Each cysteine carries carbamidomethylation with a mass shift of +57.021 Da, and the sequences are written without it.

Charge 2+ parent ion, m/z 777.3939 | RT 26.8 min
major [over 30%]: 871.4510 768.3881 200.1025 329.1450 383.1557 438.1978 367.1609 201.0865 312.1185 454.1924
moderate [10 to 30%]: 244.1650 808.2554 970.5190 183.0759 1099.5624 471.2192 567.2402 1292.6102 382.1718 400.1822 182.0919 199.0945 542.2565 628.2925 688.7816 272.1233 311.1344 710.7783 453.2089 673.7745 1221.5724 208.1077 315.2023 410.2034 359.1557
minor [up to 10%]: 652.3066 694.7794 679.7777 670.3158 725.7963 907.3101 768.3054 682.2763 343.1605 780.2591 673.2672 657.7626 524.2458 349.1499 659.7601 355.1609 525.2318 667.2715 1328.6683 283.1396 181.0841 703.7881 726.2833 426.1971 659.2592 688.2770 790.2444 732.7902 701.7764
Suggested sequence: QPTGAEVPATSAEAPK 90%
Elemental formula: C66H108N18O25 | Share of listed intensity explained: 39% | Bonds covered: 6 of 15 | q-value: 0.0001 | Observed mass: 1552.773 Da | Stretches of unproven order: Q1-P2, T3-A5, P8-E13, P15-K16
Ions assigned:
- 208.11: b2-H2O
- 244.17: y2
- 272.12: internal AEA
- 315.20: y3
- 359.16: internal TGAE
- 367.16: b4-NH3
- 438.20: b5-NH3
- 567.24: b6-NH3
- 768.39: p-H2O++
- 871.45: y9
- 970.52: y10
- 1099.56: y11
- 1221.57: b13-H2O
- 1292.61: b14-H2O
- 1328.67: y14

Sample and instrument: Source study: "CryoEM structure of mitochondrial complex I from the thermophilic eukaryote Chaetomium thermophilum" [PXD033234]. Species of origin: Thermochaetoides thermophila. Recorded for this sample: material: purified mitochondrial complex I. Proteins were proteolysed with trypsin. Instrument and fragmentation method: Orbitrap Fusion Lumos, HCD.